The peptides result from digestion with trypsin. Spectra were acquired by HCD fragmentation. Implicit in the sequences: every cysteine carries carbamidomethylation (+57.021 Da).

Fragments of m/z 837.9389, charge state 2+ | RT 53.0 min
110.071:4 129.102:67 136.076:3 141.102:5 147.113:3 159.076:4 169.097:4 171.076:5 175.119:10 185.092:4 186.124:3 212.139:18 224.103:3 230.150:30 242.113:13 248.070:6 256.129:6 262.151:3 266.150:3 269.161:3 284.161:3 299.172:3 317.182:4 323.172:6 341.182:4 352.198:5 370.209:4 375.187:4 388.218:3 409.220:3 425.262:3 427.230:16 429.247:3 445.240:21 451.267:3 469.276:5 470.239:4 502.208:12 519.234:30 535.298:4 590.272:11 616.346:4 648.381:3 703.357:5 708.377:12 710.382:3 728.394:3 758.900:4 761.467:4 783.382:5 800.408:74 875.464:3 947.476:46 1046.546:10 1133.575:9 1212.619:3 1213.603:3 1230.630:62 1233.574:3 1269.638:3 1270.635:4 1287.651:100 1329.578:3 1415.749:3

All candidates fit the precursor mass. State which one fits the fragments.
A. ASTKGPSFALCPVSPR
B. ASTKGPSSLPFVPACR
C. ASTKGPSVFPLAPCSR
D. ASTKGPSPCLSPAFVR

C = ASTKGPSVFPLAPCSR.

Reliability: firm, 99%
Fragment annotation:
y1 +R: 175.119
y2 +S: 262.151
y4 +PC: 519.234
y5 +A: 590.272
y6 +L: 703.357
y7 +P: 800.408
y8 +F: 947.476
y9 +V: 1046.546
y10 +S: 1133.575
y11 +P: 1230.630
y12 +G: 1287.651
y13 +K: 1415.749
y13^2+: 708.377
y14^2+ +T: 758.900
b2 +AS: 159.076
b4 +TK: 388.218
b5 +G: 445.240
b8 +PSV: 728.394
b9 +F: 875.464
y4-17: 502.208
y7-17: 783.382
y11-18: 1212.619
y11-17: 1213.603
y12-18: 1269.638
y12-17: 1270.635
b3-18: 242.113
b4-18: 370.209
b5-18: 427.230
b8-18: 710.382
internal-AP-28: 141.102
internal-AP: 169.097
internal-PS: 185.092
internal-KG: 186.124
internal-TK-18: 212.139
internal-TK: 230.150
internal-CS: 248.070
internal-PSV-18: 266.150
internal-PSV: 284.161
internal-STK-18: 299.172
internal-STK: 317.182
internal-GPSV: 341.182
internal-FPLA: 429.247